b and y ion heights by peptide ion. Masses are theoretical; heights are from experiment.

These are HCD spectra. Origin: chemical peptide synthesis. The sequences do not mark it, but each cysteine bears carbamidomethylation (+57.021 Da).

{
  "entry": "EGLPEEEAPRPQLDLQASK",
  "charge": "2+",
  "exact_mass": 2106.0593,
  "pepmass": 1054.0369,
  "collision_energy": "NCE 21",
  "ions": {"305.1819": [8, "y3+"], "433.2405": [8, "y4+"], "546.3246": [49, "y5+"], "784.3359": [12, "b7+"], "791.4152": [10, "y14++"], "855.3730": [9, "b8+"], "901.9496": [13, "b16++"], "904.4629": [100, "y16++"], "937.4681": [23, "b17++"], "961.0049": [12, "y17++"], "980.9842": [31, "b18++"], "989.5156": [51, "y18++"], "999.5469": [10, "y9+"], "1252.7008": [13, "y11+"], "1323.7379": [19, "y12+"], "1446.7223": [11, "b13+"], "1561.7493": [38, "b14+"], "1674.8334": [9, "b15+"]}
}

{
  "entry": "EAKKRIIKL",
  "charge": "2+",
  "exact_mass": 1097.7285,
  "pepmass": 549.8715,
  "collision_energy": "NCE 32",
  "ions": {"260.1969": [51, "y2+"], "449.8317": [26, "y7++"], "484.3242": [100, "b8++"], "485.3502": [26, "y8++"], "642.4661": [13, "y5+"], "770.5611": [37, "y6+"], "839.5461": [37, "b7+"]}
}

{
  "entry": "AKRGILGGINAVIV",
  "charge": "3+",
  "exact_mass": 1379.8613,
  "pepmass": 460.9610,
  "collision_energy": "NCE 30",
  "ions": {"118.0863": [20, "y1+"], "200.1394": [1, "b2+"], "231.1703": [25, "y2+"], "348.7294": [1, "b7++"], "356.2405": [1, "b3+"], "377.2401": [3, "b8++"], "413.2619": [1, "b4+"], "433.7822": [10, "b9++"], "490.8036": [49, "b10++"], "526.3222": [100, "b11++"], "575.8564": [25, "b12++"], "632.3984": [2, "b13++"], "639.4301": [6, "b6+"], "696.4515": [2, "b7+"], "753.4730": [3, "b8+"], "866.5571": [5, "b9+"], "980.6000": [2, "b10+"], "1051.6371": [6, "b11+"], "1150.7054": [3, "b12+"]}
}

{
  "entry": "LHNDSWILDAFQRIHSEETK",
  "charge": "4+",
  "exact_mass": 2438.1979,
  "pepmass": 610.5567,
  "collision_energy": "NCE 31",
  "ions": {"147.1128": [10, "y1+"], "244.1171": [2, "y6+++"], "248.1605": [16, "y2+"], "251.1503": [16, "b2+"], "365.1932": [2, "b3+"], "377.1694": [10, "b6++"], "425.5544": [1, "y10+++"], "433.7114": [4, "b7++"], "449.2335": [5, "y11+++"], "480.2201": [3, "b4+"], "487.5758": [5, "y12+++"], "490.2534": [3, "b8++"], "500.2645": [2, "y8++"], "506.2457": [1, "y4+"], "525.2705": [16, "y13+++"], "562.9651": [4, "y14+++"], "564.2938": [6, "y9++"], "567.2521": [15, "b5+"], "583.2855": [5, "b10++"], "593.2777": [11, "y5+"], "616.3164": [2, "b15+++"], "637.8280": [17, "y10++"], "673.3466": [44, "y11++"], "692.3446": [2, "y17+++"], "730.3589": [7, "y18+++"], "730.8600": [95, "y12++"], "731.3555": [77, "b18+++"], "753.3315": [55, "b6+"], "787.4021": [100, "y13++"], "798.8995": [2, "b13++"], "843.4207": [3, "y7+"], "843.9441": [17, "y14++"], "866.4155": [33, "b7+"], "936.9838": [3, "y15++"], "979.4996": [4, "b8+"], "980.4998": [4, "y16++"]}
}

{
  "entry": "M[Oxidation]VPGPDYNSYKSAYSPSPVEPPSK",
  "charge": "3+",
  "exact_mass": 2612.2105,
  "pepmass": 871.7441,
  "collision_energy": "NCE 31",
  "ions": {"147.1128": [1, "y1+"], "234.1448": [1, "y2+"], "247.1111": [23, "b2+"], "331.1976": [9, "y3+"], "344.1638": [2, "b3+"], "377.2107": [6, "y7++"], "401.1853": [1, "b4+"], "420.7267": [1, "y8++"], "428.2504": [100, "y4+"], "469.2531": [6, "y9++"], "512.7691": [2, "y10++"], "557.2930": [6, "y5+"], "656.3614": [1, "y6+"], "737.3828": [1, "y14++"], "753.4141": [15, "y7+"], "818.9145": [1, "y15++"], "840.4462": [4, "y8+"], "862.4305": [1, "y16++"], "919.4520": [1, "y17++"], "937.4989": [16, "y9+"], "1000.9836": [2, "y18++"], "1024.5310": [9, "y10+"], "1058.4971": [1, "y19++"], "1107.0234": [3, "y20++"], "1135.5342": [3, "y21++"], "1184.0605": [25, "y22++"], "1187.5942": [4, "y11+"], "1258.6313": [2, "y12+"], "1345.6635": [5, "y13+"], "1473.7584": [2, "y14+"], "1723.8538": [1, "y16+"], "1837.8967": [1, "y17+"]}
}

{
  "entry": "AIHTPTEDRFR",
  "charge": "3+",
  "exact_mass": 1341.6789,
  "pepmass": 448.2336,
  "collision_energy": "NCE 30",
  "ions": {"175.1190": [21, "y1+"], "185.1284": [10, "b2+"], "239.6479": [14, "y3++"], "297.1613": [37, "y4++"], "322.1874": [18, "y2+"], "412.2065": [2, "y6++"], "423.2350": [6, "b4+"], "460.7329": [100, "y7++"], "478.2885": [9, "y3+"], "511.2567": [98, "y8++"], "579.7861": [66, "y9++"], "636.3282": [3, "y10++"], "920.4584": [11, "y7+"]}
}